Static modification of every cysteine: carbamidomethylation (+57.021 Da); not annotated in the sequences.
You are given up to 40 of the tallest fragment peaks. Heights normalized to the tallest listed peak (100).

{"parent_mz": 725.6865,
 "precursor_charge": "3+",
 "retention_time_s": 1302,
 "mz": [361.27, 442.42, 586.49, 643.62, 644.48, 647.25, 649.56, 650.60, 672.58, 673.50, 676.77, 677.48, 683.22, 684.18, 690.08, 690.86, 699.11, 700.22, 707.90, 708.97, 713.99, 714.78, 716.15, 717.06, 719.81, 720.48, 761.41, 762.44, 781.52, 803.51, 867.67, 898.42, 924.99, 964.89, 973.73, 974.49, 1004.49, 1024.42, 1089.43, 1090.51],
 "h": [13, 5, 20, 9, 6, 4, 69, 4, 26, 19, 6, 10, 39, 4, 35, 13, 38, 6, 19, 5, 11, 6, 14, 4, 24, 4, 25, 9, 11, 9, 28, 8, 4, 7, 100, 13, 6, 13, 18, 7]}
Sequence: KTPDGDFKDICHPITSSTR
Posterior probability: 0.99
Mods: only the fixed ones
Monoisotopic mass: 2174.0426 Da
Error: -2.3 ppm
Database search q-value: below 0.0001
Protein match: Putative septation protein SpoVG (spoVG, A0AAC9QTK1)
Organism: Eubacterium limosum
Neutral mass: 2174.038 Da
Residues the ladder does not order: G5-D6, F7-D9, I10-C11, H12-R19
Fragment assignments: 442.42 is b4, 586.49 is y10++, 647.25 is y6-NH3, 649.56 is y17+++, 683.22 is y18+++, 699.11 is b12-H2O++ or y12-H2O++, 707.90 is y12++ or b12++, 719.81 is prec-H2O+++, 761.41 is y7 or b7, 781.52 is y13++, 867.67 is y15++, 898.42 is y8, 924.99 is y16++, 973.73 is y17++, 1004.49 is b9, 1024.42 is y18++

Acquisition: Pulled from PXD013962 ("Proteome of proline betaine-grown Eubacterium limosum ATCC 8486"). The material is from Eubacterium limosum. Recorded for this sample: strain: ATCC 8486; material: cells; medium: defined medium with 50 mM proline betaine; treatment: growth substrate proline betaine. Proteins were proteolysed with trypsin. The instrument was Orbitrap Fusion. Fragment tolerance: 0.5 m/z.